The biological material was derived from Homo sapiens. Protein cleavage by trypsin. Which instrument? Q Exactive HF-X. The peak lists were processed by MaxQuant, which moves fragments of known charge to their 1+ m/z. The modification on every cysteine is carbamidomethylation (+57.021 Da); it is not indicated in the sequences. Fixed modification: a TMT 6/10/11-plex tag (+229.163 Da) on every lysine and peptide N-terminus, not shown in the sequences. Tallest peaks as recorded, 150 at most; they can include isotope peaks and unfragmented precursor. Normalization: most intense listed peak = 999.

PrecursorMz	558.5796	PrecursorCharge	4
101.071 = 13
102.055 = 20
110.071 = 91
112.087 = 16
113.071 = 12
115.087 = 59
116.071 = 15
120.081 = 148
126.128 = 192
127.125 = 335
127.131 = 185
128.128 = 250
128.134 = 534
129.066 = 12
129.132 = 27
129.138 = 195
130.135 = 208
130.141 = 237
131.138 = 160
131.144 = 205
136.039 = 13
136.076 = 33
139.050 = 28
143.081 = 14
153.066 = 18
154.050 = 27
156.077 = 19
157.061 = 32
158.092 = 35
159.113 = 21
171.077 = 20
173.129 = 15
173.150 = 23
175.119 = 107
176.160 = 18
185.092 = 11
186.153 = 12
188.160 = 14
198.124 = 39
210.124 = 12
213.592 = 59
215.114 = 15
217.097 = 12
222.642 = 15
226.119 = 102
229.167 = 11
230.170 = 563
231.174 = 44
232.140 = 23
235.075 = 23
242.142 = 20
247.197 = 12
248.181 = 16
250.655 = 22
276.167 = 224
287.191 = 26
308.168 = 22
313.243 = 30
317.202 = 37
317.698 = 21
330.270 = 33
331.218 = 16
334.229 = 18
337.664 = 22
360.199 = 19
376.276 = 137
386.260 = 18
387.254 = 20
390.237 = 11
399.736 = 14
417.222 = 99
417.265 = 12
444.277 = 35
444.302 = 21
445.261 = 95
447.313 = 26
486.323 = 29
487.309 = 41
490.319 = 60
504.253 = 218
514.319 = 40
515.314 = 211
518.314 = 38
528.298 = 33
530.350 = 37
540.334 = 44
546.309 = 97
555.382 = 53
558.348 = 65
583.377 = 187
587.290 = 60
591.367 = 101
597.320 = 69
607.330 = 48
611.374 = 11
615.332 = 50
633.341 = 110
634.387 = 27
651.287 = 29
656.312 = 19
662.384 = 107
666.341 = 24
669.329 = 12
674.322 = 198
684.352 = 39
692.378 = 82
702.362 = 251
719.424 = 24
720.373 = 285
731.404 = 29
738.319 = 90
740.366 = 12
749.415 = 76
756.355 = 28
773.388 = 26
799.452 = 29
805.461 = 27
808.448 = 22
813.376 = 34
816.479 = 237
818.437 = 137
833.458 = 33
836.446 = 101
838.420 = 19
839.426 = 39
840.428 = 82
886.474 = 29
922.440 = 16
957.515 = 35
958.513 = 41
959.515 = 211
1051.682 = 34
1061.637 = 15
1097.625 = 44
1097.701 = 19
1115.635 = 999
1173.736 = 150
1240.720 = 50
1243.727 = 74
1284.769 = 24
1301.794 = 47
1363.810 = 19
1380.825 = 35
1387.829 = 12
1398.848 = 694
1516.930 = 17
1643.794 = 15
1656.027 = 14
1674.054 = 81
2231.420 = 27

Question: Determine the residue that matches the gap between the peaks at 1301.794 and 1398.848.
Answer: For a gap of 97.054, the match is proline (P), with residue mass 97.053.

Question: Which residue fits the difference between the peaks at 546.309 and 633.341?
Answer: The gap equals 87.032 and corresponds to serine (S), which has a residue mass of 87.032.

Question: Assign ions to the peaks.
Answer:
101.07  imm(Q)
126.13  reporter ion
127.13  reporter ion
127.13  reporter ion
128.13  reporter ion
128.13  reporter ion
129.13  reporter ion
129.14  reporter ion
130.14  reporter ion
130.14  reporter ion
131.14  reporter ion
131.14  reporter ion
230.17  cleaved tag
231.17  cleaved tag isotope
317.20  b1
376.28  y1
399.74  y5-H2O++
417.27  a2
445.26  b2
490.32  y2
518.31  a3
528.30  b3-H2O
546.31  b3
583.38  int PQK
591.37  y3
615.33  b4-H2O
633.34  b4
692.38  a5
702.36  b5-H2O
719.42  y4
720.37  b5
799.45  y5-NH3
805.46  a6
816.48  y5
833.46  b6
1173.74  y6
1284.77  y7-NH3
1301.79  y7
1380.83  y8-H2O
1398.85  y8

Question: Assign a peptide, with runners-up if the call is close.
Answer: SQTSSIPQKPQTNK, high

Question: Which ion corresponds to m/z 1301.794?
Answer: At m/z 1301.794 the ion is y7, which denotes the last 7 residues (QKPQTNK), charge 1+.

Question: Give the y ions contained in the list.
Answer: y1, y2, y3, y4, y5, y6, y7 and y8.

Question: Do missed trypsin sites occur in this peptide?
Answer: No missed sites.